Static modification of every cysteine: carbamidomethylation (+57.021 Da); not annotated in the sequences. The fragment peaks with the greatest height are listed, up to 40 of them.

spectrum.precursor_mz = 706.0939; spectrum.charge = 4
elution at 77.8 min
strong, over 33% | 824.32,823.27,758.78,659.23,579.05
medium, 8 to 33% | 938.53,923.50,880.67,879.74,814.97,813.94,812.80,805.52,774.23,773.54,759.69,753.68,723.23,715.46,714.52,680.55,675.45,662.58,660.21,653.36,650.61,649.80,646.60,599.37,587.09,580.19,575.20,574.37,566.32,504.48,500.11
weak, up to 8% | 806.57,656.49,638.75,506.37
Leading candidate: FDKLPGFGDSIEAQCGTSVNVHSSLR
ID confidence: 0.90
Precursor mass error: -1.3 ppm
Share of listed intensity explained: 47%
Bonds covered: 9 of 25
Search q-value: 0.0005
Measured neutral mass: 2820.346 Da
Fragment assignments:
b4+: 504.48
y14+++: 506.37
y11++: 579.05
y5+: 599.37
y12++: 659.23
b13-H2O++ or y6-H2O+: 680.55
y13++: 723.23
b14++: 753.68
y14++: 758.78
b7+: 805.52
y15++: 823.27
y16++: 879.74

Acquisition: Source species: Gallus gallus. For digestion, trypsin was used. The mass spectrometer was LTQ Orbitrap Velos. Fragments were measured at unit resolution, so match them within 0.5 m/z.